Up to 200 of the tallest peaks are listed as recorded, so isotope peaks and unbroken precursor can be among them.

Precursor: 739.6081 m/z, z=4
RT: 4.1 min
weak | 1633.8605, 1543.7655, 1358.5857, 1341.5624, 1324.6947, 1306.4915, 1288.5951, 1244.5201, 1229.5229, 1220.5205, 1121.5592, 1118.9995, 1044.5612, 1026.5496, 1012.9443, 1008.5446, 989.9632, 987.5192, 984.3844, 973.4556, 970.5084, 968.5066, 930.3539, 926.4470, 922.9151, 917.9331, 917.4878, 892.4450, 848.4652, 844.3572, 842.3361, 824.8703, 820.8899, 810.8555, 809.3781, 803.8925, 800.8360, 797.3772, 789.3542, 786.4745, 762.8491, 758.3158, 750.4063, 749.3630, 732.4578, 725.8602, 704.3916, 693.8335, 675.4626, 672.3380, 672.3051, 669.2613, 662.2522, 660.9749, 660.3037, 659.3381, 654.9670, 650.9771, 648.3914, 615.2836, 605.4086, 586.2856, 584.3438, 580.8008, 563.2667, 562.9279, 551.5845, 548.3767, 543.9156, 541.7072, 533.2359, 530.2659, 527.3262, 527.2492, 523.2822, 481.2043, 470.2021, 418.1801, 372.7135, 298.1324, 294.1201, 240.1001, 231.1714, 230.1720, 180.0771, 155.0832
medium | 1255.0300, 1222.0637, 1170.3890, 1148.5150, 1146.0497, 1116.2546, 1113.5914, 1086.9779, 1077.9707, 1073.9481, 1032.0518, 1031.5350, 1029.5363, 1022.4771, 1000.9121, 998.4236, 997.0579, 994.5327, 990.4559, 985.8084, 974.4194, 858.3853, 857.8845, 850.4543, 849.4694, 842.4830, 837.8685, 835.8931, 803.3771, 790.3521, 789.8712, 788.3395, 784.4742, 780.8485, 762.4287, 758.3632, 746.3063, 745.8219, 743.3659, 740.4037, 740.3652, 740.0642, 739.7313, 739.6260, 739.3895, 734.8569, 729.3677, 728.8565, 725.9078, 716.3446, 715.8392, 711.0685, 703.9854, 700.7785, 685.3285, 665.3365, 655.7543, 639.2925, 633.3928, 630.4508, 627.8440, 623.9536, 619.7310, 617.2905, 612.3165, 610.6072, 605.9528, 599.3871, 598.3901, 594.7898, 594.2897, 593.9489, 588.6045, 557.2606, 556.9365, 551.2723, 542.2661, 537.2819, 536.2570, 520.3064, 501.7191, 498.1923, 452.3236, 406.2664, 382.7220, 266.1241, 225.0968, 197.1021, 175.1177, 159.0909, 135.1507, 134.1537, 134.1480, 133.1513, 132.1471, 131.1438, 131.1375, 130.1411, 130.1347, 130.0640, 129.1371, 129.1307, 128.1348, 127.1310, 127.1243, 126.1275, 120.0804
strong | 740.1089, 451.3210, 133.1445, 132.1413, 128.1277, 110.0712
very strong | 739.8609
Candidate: (+304.21)-SQLESHSDQNM(+15.99)HQAEEWFK(+304.21) (99%)
Modifications: a TMTpro tag on the N-terminus, oxidation on M11 and a TMTpro tag on K19
Monoisotopic mass: 2954.4114 Da
Precursor error: -2.7 ppm
Identified fragments:
110.0712 → Imm-H
120.0804 → Imm-F
126.1275 → reporter
127.1243 → reporter
127.1310 → reporter
128.1277 → reporter
128.1348 → reporter
129.1307 → reporter
129.1371 → reporter
130.1347 → reporter
130.1411 → reporter
131.1375 → reporter
131.1438 → reporter
132.1413 → reporter
132.1471 → reporter
133.1445 → reporter
133.1513 → reporter
134.1480 → reporter
134.1537 → reporter
135.1507 → reporter
159.0909 → Imm-W
451.3210 → y_1
452.3236 → y_1 isotope
520.3064 → b_2
537.2819 → b_7++
586.2856 → b_8-NH3++
598.3901 → y_2
612.3165 → y_7-H2O++
633.3928 → b_3
715.8392 → b_10++
716.3446 → b_10++ isotope
762.4287 → b_4
780.8485 → b_11-NH3++
784.4742 → y_3
789.3542 → b_11++
849.4694 → b_5
857.8845 → b_12++
858.3853 → b_12++ isotope
968.5066 → b_6-H2O
985.8084 → precursor+++
1012.9443 → b_15-H2O++
1077.9707 → b_16-NH3++
1113.5914 → y_6

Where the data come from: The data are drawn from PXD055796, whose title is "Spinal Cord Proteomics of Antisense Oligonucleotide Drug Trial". Sample from Homo sapiens. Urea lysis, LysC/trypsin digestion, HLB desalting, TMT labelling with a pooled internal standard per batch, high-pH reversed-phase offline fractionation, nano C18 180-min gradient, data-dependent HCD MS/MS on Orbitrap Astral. Experimental condition: run type: fraction series; material: spinal cord tissue; extract: high-pH reversed-phase peptide fraction; fraction: 60. Enzyme: trypsin. Instrument used: Orbitrap Astral. Fragmentation used: HCD.